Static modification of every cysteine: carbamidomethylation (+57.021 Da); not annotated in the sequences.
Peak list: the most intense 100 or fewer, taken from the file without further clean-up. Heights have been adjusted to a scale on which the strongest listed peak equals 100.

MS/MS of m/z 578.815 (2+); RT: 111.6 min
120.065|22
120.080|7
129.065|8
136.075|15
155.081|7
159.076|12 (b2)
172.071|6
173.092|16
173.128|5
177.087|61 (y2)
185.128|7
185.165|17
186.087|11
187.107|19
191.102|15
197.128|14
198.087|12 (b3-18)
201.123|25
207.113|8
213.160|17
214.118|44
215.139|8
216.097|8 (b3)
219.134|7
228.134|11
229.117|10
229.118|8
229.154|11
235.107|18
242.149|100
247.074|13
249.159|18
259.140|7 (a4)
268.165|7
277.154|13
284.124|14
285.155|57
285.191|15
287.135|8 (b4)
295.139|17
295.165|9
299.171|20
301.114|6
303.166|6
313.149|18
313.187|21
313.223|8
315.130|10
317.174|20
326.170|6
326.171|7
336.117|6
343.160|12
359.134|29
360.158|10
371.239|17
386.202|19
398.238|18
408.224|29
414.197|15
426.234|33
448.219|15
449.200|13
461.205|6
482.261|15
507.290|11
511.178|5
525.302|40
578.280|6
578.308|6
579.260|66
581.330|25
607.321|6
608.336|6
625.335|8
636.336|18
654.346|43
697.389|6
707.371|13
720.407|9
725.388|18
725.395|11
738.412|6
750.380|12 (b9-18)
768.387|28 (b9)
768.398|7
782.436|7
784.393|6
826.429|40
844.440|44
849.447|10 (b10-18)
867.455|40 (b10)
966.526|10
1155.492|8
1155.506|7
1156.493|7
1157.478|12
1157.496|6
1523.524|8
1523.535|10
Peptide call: ASGAPIDGVVISA
Estimated confidence: 85%
Next best: other, probability 15%
Mods: none
Formula: C50H85N13O18
Theoretical neutral mass: 1155.6136 Da
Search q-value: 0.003
Neutral mass: 1155.615 Da
Peptide ends: one end was not made by the enzyme
Order not shown by the fragments: A1-S2, P5-V9, S12-A13

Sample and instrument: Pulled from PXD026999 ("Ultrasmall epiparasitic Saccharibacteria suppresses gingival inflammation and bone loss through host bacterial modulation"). Sample from Schaalia odontolytica. Sample conditions: material: cell wall; medium: brain heart infusion (BHI) broth; time: 24 h growth; extract: mutanolysin-released cell wall proteins. Digestion: trypsin. Mass spectrometer: Orbitrap Fusion.